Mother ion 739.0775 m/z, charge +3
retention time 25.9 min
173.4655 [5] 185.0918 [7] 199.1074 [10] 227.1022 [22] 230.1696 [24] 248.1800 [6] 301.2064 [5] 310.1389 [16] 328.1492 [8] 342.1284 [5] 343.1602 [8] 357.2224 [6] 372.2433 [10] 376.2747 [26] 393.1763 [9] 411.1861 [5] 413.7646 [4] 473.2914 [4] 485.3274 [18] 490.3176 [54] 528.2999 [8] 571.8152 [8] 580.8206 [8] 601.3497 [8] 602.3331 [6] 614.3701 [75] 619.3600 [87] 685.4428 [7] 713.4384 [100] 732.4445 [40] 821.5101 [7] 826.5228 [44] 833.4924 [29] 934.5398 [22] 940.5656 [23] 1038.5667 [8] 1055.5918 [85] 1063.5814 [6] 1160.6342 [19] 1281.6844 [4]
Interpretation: [TMT6plex]-AAIEVINDPETTLENK[TMT6plex] (prob. 0.99)
Mods: a TMT 6/10/11-plex tag on the N-terminus and a TMT 6/10/11-plex tag on K16
Calculated mass: 2214.2149 Da
Precursor mass error: -1.9 ppm
Bonds covered: 15 of 15
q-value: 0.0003
Source protein: Putative nucleotide exchange factor (CTHT_0062080, G0SE16)
Residues: 83-98
Observed mass: 2214.211 Da
Order not fixed by the main ion series: none
Fragment matches: 713.4384 [b5], 619.3600 [y3], 1055.5918 [b8], 614.3701 [b4], 490.3176 [y2], 826.5228 [b6], 732.4445 [y4], 833.4924 [y5], 376.2747 [y1], 230.1696 [intact tag], 940.5656 [b7], 227.1022 [PE internal], 934.5398 [y6], 1160.6342 [y8], 485.3274 [b3], 310.1389 [PET-H2O internal], 199.1074 [PE-CO internal], 372.2433 [b2], 328.1492 [PET internal], 343.1602 [IND internal], 601.3497 [y3-H2O], 1038.5667 [b8-NH3], 571.8152 [y8-H2O^2], 580.8206 [y8^2], 685.4428 [a5], 1063.5814 [y7], 602.3331 [y3-NH3], 301.2064 [b1], 342.1284 [DPE internal], 473.2914 [y2-NH3], 1281.6844 [b10]

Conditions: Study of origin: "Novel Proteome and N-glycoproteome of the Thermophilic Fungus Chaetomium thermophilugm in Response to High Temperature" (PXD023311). Sampled organism(s): Thermochaetoides thermophila. Sample conditions: strain: CGMCC 3.17990; material: mycelium; medium: CCM medium; time: 3 days growth; temperature: 30, 50 and 55 °C mixed in one TMT set; fraction: 7. The protein sample was treated with trypsin for digestion. Tandem mass spectra were obtained on Q Exactive Plus by means of HCD fragmentation.